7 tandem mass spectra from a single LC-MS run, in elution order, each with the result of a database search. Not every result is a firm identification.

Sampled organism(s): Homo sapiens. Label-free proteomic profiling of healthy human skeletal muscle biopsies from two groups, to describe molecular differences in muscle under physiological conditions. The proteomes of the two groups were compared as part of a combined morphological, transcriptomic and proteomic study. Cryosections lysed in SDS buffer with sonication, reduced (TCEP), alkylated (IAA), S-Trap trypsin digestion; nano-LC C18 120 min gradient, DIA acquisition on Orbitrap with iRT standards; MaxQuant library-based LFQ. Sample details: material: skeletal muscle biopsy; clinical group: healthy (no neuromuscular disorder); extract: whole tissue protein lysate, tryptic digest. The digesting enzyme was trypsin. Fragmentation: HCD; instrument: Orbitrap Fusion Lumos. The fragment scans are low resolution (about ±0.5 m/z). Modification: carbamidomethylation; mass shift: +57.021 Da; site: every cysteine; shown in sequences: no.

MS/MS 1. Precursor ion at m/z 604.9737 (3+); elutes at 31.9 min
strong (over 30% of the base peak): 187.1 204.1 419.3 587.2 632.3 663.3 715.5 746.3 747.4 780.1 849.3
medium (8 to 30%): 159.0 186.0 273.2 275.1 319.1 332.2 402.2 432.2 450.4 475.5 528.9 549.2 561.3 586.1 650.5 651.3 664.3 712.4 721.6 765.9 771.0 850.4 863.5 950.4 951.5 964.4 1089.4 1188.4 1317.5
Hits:
  VSGKPPPTVTWNMNER	high, 90%
Elemental formula: C79H125N23O24S | Bonds covered: 6 of 15 | Neutral mass: 1811.899 Da
Marked peaks:
m/z 159.0: imm W
m/z 187.1: b_2
m/z 275.1: y_4 2+
m/z 332.2: b_7 2+ or y_5 2+
m/z 432.2: b_9 2+
m/z 549.2: y_4
m/z 663.3: y_5
m/z 664.3: y_5 isotope
m/z 712.4: y_12-H2O 2+
m/z 721.6: y_12 2+
m/z 746.3: b_14-H2O 2+ or b_8-H2O
m/z 849.3: y_6
m/z 850.4: y_6 isotope
m/z 863.5: b_9
m/z 950.4: y_7
m/z 964.4: b_10

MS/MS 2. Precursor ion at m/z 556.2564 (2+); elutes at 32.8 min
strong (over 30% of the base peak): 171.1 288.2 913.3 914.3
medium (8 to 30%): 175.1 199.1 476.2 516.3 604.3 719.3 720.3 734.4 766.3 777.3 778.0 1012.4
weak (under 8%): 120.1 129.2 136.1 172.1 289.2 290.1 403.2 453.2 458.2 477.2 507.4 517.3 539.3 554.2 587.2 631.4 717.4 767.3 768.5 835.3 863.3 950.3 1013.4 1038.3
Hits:
  VVFDD(-h2o)TYDR	low, 45%
  VVFD(-h2o)DTYDR	low, 40%
Neutral mass: 1110.498 Da
Marked peaks for the first candidate:
m/z 120.1: imm F
m/z 136.1: imm Y
m/z 171.1: a_2
m/z 175.1: y_1
m/z 199.1: b_2
m/z 290.1: y_2
m/z 453.2: y_3
m/z 554.2: y_4
m/z 631.4: a_6
m/z 766.3: y_6
m/z 767.3: y_6 isotope
m/z 913.3: y_7
m/z 914.3: y_7 isotope
m/z 1012.4: y_8
m/z 1013.4: y_8 isotope

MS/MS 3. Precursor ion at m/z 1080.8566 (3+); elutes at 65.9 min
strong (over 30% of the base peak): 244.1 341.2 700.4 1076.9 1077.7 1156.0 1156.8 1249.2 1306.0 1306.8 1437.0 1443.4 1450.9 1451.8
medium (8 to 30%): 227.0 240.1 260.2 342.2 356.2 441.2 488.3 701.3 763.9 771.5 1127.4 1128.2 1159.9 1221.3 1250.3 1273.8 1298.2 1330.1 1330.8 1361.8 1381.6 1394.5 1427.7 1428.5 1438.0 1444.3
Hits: unassigned
Neutral mass: 3239.548 Da

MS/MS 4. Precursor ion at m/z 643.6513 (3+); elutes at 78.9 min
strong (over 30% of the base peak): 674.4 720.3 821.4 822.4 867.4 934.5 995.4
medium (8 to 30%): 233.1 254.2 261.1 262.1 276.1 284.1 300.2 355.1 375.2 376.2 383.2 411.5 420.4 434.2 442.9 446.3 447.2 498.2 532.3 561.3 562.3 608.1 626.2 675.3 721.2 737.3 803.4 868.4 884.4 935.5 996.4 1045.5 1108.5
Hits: unassigned
Neutral mass: 1927.932 Da

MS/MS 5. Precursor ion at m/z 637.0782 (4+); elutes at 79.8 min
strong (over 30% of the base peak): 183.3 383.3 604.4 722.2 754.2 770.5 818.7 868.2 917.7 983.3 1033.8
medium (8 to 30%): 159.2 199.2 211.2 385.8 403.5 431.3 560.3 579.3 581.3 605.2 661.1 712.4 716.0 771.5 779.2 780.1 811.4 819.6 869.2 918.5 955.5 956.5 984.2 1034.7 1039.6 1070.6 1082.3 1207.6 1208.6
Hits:
  PIGDPTMVVEWLHDGKPLEAANR	very high, 99%
Elemental formula: C113H177N31O34S | Bonds covered: 14 of 22 | Neutral mass: 2544.284 Da
Marked peaks:
m/z 159.2: imm W
m/z 183.3: a_2
m/z 211.2: b_2
m/z 383.3: b_4
m/z 385.8: y_7 2+
m/z 403.5: y_11 3+
m/z 431.3: y_4
m/z 560.3: y_5
m/z 579.3: y_15 3+
m/z 581.3: b_6
m/z 604.4: y_11 2+
m/z 661.1: y_12 2+ or b_12-H2O 2+
m/z 712.4: b_7
m/z 754.2: y_13 2+
m/z 770.5: y_7
m/z 771.5: y_7 isotope
m/z 779.2: y_21 3+
m/z 811.4: b_8
m/z 818.7: y_14 2+
m/z 868.2: y_15 2+
m/z 917.7: y_16 2+
m/z 955.5: y_9
m/z 956.5: y_9 isotope
m/z 983.3: y_17 2+
m/z 1033.8: y_18 2+
m/z 1039.6: b_10
m/z 1070.6: y_10
m/z 1082.3: y_19 2+
m/z 1207.6: y_11 or b_11-H2O

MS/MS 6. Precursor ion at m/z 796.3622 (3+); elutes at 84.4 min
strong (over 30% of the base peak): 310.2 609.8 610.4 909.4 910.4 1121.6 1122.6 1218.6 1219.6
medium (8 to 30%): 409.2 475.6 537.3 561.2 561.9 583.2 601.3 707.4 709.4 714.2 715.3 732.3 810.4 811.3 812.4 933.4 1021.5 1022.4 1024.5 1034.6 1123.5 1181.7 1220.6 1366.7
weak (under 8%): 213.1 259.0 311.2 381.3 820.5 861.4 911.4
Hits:
  EEVDQMFAAFPPDVTGNLDYK via the M+1 peak	moderate, 65%
  another sequence or form	very low, 35%
Neutral mass: 2386.065 Da (M+1 peak)
Marked peaks:
m/z 213.1: y_3 2+
m/z 259.0: b_2
m/z 310.2: y_2
m/z 561.2: y_10 2+
m/z 583.2: b_5-H2O
m/z 601.3: b_5
m/z 609.8: y_11 2+
m/z 709.4: y_6
m/z 714.2: b_6-H2O
m/z 732.3: b_6
m/z 810.4: y_7
m/z 811.3: y_7 isotope
m/z 861.4: b_7-H2O
m/z 909.4: y_8
m/z 910.4: y_8 isotope
m/z 933.4: b_8-NH3
m/z 1021.5: b_9
m/z 1022.4: b_9 isotope
m/z 1024.5: y_9
m/z 1121.6: y_10
m/z 1122.6: y_10 isotope
m/z 1218.6: y_11
m/z 1219.6: y_11 isotope

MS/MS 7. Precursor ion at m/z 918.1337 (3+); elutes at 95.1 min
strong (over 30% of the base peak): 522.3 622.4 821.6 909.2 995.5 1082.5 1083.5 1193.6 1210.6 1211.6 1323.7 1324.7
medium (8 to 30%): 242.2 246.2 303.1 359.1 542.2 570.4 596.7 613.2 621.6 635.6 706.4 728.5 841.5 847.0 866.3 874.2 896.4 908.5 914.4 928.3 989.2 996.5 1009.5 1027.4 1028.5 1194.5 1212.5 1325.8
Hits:
  VSPETVDSVIMGNVLQSSSDAIYLAR via the M+1 peak	high, 85%
  another sequence or form	very low, 15%
Elemental formula: C118H195N31O42S | Bonds covered: 13 of 25 | Neutral mass: 2751.379 Da (M+1 peak)
Marked peaks:
m/z 246.2: y_2
m/z 522.3: y_4
m/z 635.6: y_5
m/z 706.4: y_6
m/z 728.5: b_7
m/z 821.6: y_7
m/z 896.4: b_9-H2O
m/z 908.5: y_8
m/z 914.4: b_9
m/z 995.5: y_9
m/z 996.5: y_9 isotope
m/z 1009.5: b_10-H2O
m/z 1027.4: b_10
m/z 1028.5: b_10 isotope
m/z 1082.5: y_10
m/z 1083.5: y_10 isotope
m/z 1193.6: y_11-NH3
m/z 1194.5: y_11-NH3 isotope
m/z 1210.6: y_11
m/z 1211.6: y_11 isotope
m/z 1323.7: y_12
m/z 1324.7: y_12 isotope